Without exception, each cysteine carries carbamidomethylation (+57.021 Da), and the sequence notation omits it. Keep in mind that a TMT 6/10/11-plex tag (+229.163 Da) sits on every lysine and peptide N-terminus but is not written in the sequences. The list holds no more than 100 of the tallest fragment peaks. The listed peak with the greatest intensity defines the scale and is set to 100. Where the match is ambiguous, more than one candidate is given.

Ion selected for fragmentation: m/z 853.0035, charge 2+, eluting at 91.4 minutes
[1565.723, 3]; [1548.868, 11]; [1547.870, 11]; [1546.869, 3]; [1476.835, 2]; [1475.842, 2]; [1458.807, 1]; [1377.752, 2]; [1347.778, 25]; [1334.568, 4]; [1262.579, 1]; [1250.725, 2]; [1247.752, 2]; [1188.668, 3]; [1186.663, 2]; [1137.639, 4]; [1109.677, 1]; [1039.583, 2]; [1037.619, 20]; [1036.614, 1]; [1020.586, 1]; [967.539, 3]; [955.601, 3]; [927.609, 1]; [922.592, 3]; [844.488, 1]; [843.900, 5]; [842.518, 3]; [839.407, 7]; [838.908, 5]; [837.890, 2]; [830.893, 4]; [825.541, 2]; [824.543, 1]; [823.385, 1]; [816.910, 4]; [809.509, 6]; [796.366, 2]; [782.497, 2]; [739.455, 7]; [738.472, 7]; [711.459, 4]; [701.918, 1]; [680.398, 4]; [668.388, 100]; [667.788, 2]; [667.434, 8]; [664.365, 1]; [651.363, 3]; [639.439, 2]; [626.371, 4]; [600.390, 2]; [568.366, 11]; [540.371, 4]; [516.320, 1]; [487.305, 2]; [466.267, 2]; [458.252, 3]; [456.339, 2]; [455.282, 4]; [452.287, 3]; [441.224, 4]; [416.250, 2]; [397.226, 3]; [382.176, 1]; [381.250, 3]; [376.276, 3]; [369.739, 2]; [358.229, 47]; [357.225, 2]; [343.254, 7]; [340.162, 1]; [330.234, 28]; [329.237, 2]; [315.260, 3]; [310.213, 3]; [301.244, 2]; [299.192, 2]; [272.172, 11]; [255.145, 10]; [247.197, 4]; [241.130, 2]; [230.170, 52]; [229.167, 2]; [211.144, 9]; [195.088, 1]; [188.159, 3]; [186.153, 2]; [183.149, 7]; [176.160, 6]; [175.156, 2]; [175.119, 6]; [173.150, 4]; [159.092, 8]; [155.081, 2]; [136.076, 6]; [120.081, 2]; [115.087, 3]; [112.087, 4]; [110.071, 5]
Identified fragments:
- 175.119: y_1
- 272.172: y_2
- 458.252: y_3
- 668.388: y_5
- 967.539: y_8
- 1137.639: y_10
- 1250.725: y_11
- 1347.778: y_12
- 358.229: b_1
- 455.282: b_2
- 568.366: b_3
- 667.434: b_4
- 738.472: b_5
- 809.509: b_6
- 922.592: b_7
- 1037.619: b_8
- 1247.752: b_10
- 255.145: y_2-NH3
- 441.224: y_3-NH3
- 651.363: y_5-NH3
- 1020.586: b_8-NH3
- 330.234: a_1
- 540.371: a_3
- 639.439: a_4
- 844.488: precursor-NH3++
- 183.149: PI-CO internal
- 211.144: PI internal
- 310.213: PIV internal
- 381.250: PIVA internal
- 397.226: PLW internal
- 452.287: PIVAA internal
- 112.087: imm. R-NH3
- 159.092: imm. W
- 230.170: cleaved tag
Assignment: QPIVAALDPLWPR (0.99)
PTMs: only the fixed ones
Theoretical neutral mass: 1703.9926 Da
Mass error: -0.1 ppm
Matched intensity: 68%
Backbone bonds with an ion: 11 of 12
Precursor neutral mass: 1703.992 Da

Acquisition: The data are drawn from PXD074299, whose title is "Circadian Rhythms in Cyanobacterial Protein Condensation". The sample was taken from Synechococcus elongatus PCC 7942 = FACHB-805. Recorded for this sample: strain: PCC 7942; time: dusk; extract: insoluble pellet fraction. Proteins were proteolysed with trypsin. Peptides were fragmented with HCD and the spectra were recorded on Orbitrap Fusion Lumos.